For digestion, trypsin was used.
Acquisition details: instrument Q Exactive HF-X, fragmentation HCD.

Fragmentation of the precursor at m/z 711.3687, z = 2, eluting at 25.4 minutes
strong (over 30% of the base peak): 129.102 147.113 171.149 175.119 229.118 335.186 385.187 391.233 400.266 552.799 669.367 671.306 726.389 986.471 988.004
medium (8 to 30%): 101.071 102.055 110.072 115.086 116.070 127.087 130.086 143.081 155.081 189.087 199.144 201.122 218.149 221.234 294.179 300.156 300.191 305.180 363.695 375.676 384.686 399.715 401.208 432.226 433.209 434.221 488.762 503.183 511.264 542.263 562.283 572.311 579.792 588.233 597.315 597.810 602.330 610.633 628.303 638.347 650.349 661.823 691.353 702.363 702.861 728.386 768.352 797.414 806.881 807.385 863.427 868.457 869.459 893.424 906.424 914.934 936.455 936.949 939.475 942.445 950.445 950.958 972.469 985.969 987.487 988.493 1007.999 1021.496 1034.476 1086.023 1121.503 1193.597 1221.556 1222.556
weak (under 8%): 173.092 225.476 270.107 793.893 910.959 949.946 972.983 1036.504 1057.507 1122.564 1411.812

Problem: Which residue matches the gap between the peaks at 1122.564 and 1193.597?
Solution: gap=71.033; residue=alanine (A); residue mass=71.037

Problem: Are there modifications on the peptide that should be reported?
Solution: Modifications to report: none.

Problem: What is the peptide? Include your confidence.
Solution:
1) VEATKNETSAPFK | high, 99%

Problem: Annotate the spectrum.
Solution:
102.055  imm E
129.102  y1-H2O
130.086  y1-NH3
147.113  y1
201.122  a2
229.118  b2
294.179  y2
300.156  b3
391.233  y3
401.208  b4
511.264  y9++
597.315  y11++
650.349  y6
661.823  y12++
702.363  precursor-H2O++
702.861  precursor-NH3++
893.424  y8
942.445  b9-H2O
1122.564  y10
1193.597  y11

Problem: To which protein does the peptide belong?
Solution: Bifunctional glutamate/proline--tRNA ligase (EPRS1, P07814), residues 721 to 733.